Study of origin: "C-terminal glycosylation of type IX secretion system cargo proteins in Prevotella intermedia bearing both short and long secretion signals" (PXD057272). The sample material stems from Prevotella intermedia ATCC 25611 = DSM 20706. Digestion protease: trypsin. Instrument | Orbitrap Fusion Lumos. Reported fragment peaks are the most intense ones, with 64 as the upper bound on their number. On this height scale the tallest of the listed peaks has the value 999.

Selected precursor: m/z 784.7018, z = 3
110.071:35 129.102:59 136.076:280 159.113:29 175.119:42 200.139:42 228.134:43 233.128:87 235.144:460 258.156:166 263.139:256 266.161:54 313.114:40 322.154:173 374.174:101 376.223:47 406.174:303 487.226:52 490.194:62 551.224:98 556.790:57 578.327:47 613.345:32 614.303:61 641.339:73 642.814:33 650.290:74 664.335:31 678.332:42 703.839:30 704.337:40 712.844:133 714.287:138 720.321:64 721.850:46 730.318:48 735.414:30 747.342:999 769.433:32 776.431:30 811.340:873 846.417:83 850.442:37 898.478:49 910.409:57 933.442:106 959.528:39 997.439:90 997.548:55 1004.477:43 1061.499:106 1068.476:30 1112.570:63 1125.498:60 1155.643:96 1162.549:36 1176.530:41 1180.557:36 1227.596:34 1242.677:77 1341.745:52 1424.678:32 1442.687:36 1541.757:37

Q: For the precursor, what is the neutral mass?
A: Computed: 2351.084 Da. Method: (m/z − 1.00728) × 3.

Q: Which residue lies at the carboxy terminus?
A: Arginine [R].

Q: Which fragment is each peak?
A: y1 +R (175.119); y2 +M(+15.99) (322.154); y4 +ND (551.224); y5 +Y (714.287); y6 +P (811.340); y6^2+ (406.174); y7 +V (910.409); y8 +S (997.439); y9 +A (1068.476); y10 +G (1125.498); b2 +YV (263.139); b3 +L (376.223); b5 +QH (641.339); b6 +K (769.433); b7 +E (898.478); b8 +V (997.548); b9 +D (1112.570); b9^2+ (556.790); b10 +N(+0.98) (1227.596); b10^2+ (614.303); b11^2+ +G (642.814); b12^2+ +A (678.332); b13 +S (1442.687); b13^2+ (721.850); b14 +V (1541.757); y2-64 (258.156); y4-64 (487.226); y5-64 (650.290); y6-64 (747.342); y6-64^2+ (374.174); y8-64 (933.442); y9-64 (1004.477); y10-64 (1061.499); y11-64 (1176.530); b13-18 (1424.678); b13-18^2+ (712.844); a2 (235.144); a5 (613.345); HK internal (266.161); PYND internal (490.194); imm(H) (110.071); imm(Y) (136.076)

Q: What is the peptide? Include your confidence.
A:
* YVLQHKEVDN(+0.98)GASVPYNDM(+15.99)R: 99%

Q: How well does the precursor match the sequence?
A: The calculated m/z equals 784.7023; accordingly, the error equals -0.7 ppm.

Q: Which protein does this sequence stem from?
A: Biopolymer transporter ExbD (CTM46_04290, A0A2A6EPJ0), residues 108 to 127; the same sequence is also encoded elsewhere (other genes: 5).